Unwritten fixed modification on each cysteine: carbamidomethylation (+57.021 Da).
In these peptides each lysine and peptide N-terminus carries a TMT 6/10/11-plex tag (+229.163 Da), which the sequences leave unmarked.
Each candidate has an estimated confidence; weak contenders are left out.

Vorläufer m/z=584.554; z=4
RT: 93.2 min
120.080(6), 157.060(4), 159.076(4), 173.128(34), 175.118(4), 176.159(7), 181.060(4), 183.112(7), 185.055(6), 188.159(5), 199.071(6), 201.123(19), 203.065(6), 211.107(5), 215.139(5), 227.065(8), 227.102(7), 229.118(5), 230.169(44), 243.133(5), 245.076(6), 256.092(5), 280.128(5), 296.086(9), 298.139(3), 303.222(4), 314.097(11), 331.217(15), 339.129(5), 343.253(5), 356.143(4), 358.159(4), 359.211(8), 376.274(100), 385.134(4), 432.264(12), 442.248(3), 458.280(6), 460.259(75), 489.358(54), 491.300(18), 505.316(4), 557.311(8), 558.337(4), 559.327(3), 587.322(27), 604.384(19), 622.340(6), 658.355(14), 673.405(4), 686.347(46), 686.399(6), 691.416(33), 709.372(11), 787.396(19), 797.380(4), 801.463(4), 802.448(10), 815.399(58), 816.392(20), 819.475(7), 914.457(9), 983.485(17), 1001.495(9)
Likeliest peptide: TEPEEVSIEDSAQSDLK
Probability correct: 0.99
Modified residues: only the fixed ones
Monoisotopic mass: 2334.1844 Da
Explained intensity: 78%
Backbone bonds with an ion: 12 of 16
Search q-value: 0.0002
From protein: Gamma-interferon-inducible protein 16 (IFI16, Q16666)
Residues: 562-578
Protein's organism: Homo sapiens
Order taken from the database: I8-A12
Fragment annotation:
120.080(6) ?, 157.060(4) ?, 159.076(4) int. SA, 173.128(34) int. SI-CO, 175.118(4) ?, 176.159(7) ?, 181.060(4) ?, 183.112(7) int. SI-H2O, 185.055(6) int. DS-H2O, 188.159(5) ?, 199.071(6) ?, 201.123(19) int. SI, 203.065(6) int. DS, 211.107(5) int. EV-H2O, 215.139(5) int. IE-CO, 227.065(8) int. ED-H2O, 227.102(7) int. EP, 229.118(5) int. EV, 230.169(44) intact tag, 243.133(5) int. IE, 245.076(6) int. ED, 256.092(5) ?, 280.128(5) ?, 296.086(9) ?, 298.139(3) ?, 303.222(4) a1, 314.097(11) ?, 331.217(15) b1, 339.129(5) ?, 343.253(5) ?, 356.143(4) int. EPE, 358.159(4) int. EEV, 359.211(8) ?, 376.274(100) y1, 385.134(4) ?, 432.264(12) a2, 442.248(3) b2-H2O, 458.280(6) ?, 460.259(75) b2, 489.358(54) y2, 491.300(18) ?, 505.316(4) ?, 557.311(8) b3, 558.337(4) ?, 559.327(3) ?, 587.322(27) ?, 604.384(19) y3, 622.340(6) ?, 658.355(14) a4, 673.405(4) y4-H2O, 686.347(46) b4, 686.399(6) ?, 691.416(33) y4, 709.372(11) ?, 787.396(19) a5, 797.380(4) b5-H2O, 801.463(4) y5-H2O, 802.448(10) y5-NH3, 815.399(58) b5, 816.392(20) ?, 819.475(7) y5, 914.457(9) b6, 983.485(17) b7-H2O, 1001.495(9) b7

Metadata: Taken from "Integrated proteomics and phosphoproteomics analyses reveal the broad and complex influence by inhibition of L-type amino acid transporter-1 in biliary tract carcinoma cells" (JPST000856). The sample was sourced from Homo sapiens. The sample: strain: KKU-213; material: biliary tract cancer cells; extract: whole proteome. The protein sample was treated with trypsin for digestion. Spectra from Q Exactive.